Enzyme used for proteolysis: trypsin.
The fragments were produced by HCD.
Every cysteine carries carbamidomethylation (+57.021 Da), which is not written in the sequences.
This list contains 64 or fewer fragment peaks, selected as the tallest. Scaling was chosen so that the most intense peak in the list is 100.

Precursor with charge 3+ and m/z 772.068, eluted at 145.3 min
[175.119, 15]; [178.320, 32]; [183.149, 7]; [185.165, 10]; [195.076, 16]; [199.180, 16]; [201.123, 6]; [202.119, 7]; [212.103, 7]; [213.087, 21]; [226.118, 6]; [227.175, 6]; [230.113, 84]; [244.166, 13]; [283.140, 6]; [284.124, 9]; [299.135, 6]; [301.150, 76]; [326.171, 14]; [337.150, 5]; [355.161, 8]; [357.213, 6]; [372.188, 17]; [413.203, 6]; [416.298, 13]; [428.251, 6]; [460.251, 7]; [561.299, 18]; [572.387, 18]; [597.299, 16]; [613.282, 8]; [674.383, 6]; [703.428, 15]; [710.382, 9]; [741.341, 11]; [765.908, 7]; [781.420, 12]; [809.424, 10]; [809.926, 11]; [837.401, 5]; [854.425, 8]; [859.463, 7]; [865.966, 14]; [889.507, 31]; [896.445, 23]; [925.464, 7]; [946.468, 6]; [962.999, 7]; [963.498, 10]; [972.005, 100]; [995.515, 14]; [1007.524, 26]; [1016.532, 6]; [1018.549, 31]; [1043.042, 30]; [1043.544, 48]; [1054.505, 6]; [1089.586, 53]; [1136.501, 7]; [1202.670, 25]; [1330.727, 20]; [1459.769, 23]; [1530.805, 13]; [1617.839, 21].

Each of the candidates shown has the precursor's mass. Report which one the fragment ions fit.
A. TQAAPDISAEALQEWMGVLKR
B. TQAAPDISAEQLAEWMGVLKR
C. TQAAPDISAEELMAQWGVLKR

Candidate B, TQAAPDISAEQLAEWMGVLKR.

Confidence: 99%
Annotated peaks:
ion	m/z
y1	175.119
int(IS)	201.123
a2	202.119
b2-H2O	212.103
b2-NH3	213.087
b2	230.113
b3-H2O	283.140
b3-NH3	284.124
b3	301.150
int(PDI)	326.171
b4-NH3	355.161
b4	372.188
int(PDIS)	413.203
y3	416.298
y5	572.387
int(PDISAE)	613.282
y6	703.428
y13^2	765.908
y14^2	809.424
y14^2 isotope	809.926
b9-H2O	837.401
y15^2	865.966
y7	889.507
y17-H2O^2	962.999
y17-NH3^2	963.498
y17^2	972.005
y18^2	1007.524
y8	1018.549
y19^2	1043.042
y19^2 isotope	1043.544
y9	1089.586
y10	1202.670
y11	1330.727
y12	1459.769
y13	1530.805
y14	1617.839